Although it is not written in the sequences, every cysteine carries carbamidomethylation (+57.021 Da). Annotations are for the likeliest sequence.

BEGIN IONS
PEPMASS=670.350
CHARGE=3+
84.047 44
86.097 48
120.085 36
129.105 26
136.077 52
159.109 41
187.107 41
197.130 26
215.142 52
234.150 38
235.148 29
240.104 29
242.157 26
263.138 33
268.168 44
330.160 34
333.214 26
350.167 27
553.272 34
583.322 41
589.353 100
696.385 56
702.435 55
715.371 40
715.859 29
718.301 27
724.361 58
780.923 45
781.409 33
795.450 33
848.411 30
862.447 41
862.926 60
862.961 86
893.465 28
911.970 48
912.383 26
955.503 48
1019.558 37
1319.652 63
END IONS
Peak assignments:
m/z 333.214: y3
m/z 696.385: y6
m/z 795.450: y7
m/z 1019.558: y9
m/z 1319.652: y11
m/z 724.361: y12 2+
m/z 780.923: y13 2+
m/z 862.447: y14 2+
m/z 911.970: y15 2+
m/z 955.503: y16 2+
m/z 187.107: b2
m/z 715.371: y12-H2O 2+
m/z 715.859: y12-NH3 2+
m/z 268.168: b3-H2O
m/z 159.109: a2
m/z 263.138: int VY
m/z 350.167: int SVY
m/z 86.097: imm L/I
m/z 136.077: imm Y
Candidate sequences:
* VSVYLQNWSHVLSYVSK [0.99]
Modifications: none
Elemental formula: C94H141N23O26
Calculated monoisotopic mass: 2008.0418 Da
Explained intensity: 48%
Bond coverage: 10 of 16
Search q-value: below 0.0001
Source protein: COP9 signalosome complex subunit 1 (GPS1, Q13098)
Protein positions: 208-224

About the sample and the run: organism=Homo sapiens. Deep one-shot shotgun proteome profiling of an adult human dermal fibroblast cell line using a two-meter monolithic silica C18 capillary column without prefractionation. Triplicate measurements were merged to build a customised protein database for a project on iPS cells. Digestion protease: trypsin. Spectra from TripleTOF 5600.